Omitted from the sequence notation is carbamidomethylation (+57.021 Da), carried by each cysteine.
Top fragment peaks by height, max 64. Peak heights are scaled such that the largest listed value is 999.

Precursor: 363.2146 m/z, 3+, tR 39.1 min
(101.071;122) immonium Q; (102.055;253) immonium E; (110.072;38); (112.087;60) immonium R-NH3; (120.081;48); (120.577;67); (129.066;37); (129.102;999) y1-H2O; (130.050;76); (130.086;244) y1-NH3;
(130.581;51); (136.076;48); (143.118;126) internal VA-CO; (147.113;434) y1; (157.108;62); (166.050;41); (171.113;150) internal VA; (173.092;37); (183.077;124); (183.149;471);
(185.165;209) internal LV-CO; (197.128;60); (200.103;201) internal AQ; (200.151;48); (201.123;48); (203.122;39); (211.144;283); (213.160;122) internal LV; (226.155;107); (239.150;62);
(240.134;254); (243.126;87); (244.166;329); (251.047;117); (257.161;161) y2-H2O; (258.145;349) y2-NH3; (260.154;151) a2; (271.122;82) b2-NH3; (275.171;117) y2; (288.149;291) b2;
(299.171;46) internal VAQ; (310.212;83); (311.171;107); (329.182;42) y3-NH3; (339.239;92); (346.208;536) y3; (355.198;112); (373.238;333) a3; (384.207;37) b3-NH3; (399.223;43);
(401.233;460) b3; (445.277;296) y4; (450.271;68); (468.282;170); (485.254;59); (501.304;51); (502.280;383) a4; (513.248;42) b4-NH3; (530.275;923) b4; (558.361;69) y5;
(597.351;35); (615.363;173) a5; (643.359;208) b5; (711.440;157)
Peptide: RMLELVAQK (near certain, 99%)
Backbone bonds with an ion: 7 of 8 | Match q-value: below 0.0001 | Protein's organism: Mus musculus

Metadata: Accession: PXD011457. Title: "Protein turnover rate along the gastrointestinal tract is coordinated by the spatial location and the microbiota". Derived from Mus musculus. Protease for the digest: trypsin. Ion dissociation was performed by HCD.